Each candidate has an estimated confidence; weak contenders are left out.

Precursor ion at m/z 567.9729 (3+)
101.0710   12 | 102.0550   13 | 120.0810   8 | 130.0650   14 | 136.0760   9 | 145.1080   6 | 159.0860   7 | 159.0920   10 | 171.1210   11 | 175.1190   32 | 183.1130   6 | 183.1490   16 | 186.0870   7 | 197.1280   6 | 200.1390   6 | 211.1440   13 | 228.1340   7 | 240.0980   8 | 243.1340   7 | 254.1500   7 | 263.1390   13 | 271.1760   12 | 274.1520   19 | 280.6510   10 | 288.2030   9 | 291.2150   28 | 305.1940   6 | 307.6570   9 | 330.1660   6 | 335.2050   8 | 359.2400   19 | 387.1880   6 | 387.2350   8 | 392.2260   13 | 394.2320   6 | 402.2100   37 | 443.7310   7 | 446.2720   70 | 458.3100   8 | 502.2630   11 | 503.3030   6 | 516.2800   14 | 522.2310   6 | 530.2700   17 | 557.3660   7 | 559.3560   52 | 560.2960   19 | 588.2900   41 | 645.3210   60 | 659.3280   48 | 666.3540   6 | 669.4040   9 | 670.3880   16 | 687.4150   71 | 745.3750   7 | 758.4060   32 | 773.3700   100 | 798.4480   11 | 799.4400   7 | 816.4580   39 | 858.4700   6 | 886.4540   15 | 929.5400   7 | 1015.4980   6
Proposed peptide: (+144.10)-EQWANLEQLSAIR
Confidence: 99%
Close rivals: none
Mods: an iTRAQ 4-plex tag on the N-terminus
Elemental formula: C72[13C]3H120N21[15N]O23
Calculated monoisotopic mass: 1700.8968 Da
Intensity explained: 64%
Bonds covered: 12 of 12
Source protein: Spectrin beta chain, non-erythrocytic 1 (Sptbn1, Q62261)
Position in protein: 724-736
Organism: Mus musculus
Matched peaks:
101.0710   12 immonium Q | 102.0550   13 immonium E | 120.0810   8 ? | 130.0650   14 ? | 136.0760   9 ? | 145.1080   6 whole tag | 159.0860   7 ? | 159.0920   10 immonium W | 171.1210   11 ? | 175.1190   32 y_1 | 183.1130   6 ? | 183.1490   16 ? | 186.0870   7 AN internal | 197.1280   6 ? | 200.1390   6 NL-CO internal | 211.1440   13 ? | 228.1340   7 NL internal | 240.0980   8 ? | 243.1340   7 LE internal | 254.1500   7 ? | 263.1390   13 ? | 271.1760   12 y_2-NH3 | 274.1520   19 b_1 | 280.6510   10 ? | 288.2030   9 y_2 | 291.2150   28 ? | 305.1940   6 ? | 307.6570   9 ? | 330.1660   6 ? | 335.2050   8 y_6-H2O^2+ | 359.2400   19 y_3 | 387.1880   6 ? | 387.2350   8 ? | 392.2260   13 ? | 394.2320   6 ? | 402.2100   37 b_2 | 443.7310   7 ? | 446.2720   70 y_4 | 458.3100   8 ? | 502.2630   11 ? | 503.3030   6 ? | 516.2800   14 ? | 522.2310   6 ? | 530.2700   17 ? | 557.3660   7 ? | 559.3560   52 y_5 | 560.2960   19 a_3 | 588.2900   41 b_3 | 645.3210   60 ? | 659.3280   48 b_4 | 666.3540   6 ? | 669.4040   9 y_6-H2O | 670.3880   16 y_6-NH3 | 687.4150   71 y_6 | 745.3750   7 a_5 | 758.4060   32 ? | 773.3700   100 b_5 | 798.4480   11 y_7-H2O | 799.4400   7 ? | 816.4580   39 y_7 | 858.4700   6 ? | 886.4540   15 b_6 | 929.5400   7 y_8 | 1015.4980   6 b_7

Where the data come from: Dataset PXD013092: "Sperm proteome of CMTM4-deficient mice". Origin (species): Mus musculus. Experimental condition: material: sperm; itraq mix: Cmtm4 knockout and wild type. Enzymatic digestion was performed using trypsin. Analysis was carried out on Q Exactive.